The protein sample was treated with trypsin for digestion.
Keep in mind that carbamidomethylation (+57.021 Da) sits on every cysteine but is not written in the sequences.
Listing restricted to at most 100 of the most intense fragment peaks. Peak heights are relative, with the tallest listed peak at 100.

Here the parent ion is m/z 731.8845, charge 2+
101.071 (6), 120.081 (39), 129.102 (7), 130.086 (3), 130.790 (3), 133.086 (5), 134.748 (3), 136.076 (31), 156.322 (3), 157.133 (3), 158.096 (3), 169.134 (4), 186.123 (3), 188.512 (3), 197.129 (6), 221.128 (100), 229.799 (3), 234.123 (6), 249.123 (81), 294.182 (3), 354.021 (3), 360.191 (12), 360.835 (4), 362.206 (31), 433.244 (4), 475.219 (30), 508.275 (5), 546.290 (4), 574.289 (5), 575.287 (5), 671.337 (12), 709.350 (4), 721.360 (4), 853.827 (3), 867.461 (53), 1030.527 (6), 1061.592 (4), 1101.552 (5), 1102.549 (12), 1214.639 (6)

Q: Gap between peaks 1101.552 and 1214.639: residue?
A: Here the gap is 113.087, a match for leucine or isoleucine (L/I) with its residue mass of 113.084.

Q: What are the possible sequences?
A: TFLAYPVYDVFK (99%)

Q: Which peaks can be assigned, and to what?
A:
294.182	y(2)
508.275	y(4)
671.337	y(5)
867.461	y(7)
1030.527	y(8)
1101.552	y(9)
1214.639	y(10)
249.123	b(2)
362.206	b(3)
433.244	b(4)
129.102	y(1)-H2O
130.086	y(1)-NH3
221.128	a(2)
169.134	internal PV-CO
197.129	internal PV
360.191	internal YPV
475.219	internal PVYD
574.289	internal PVYDV
120.081	immonium F
136.076	immonium Y

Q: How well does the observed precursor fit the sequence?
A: From the calculated m/z, 731.8845, an error of 0.0 ppm follows.

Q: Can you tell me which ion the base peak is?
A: At m/z 221.128: a(2), corresponding to the first 2 residues (TF), charge 1+, minus CO.

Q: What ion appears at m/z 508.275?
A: The signal at m/z 508.275 corresponds to y(4), namely the last 4 residues (DVFK), charge 1+.

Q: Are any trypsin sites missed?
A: No site was missed.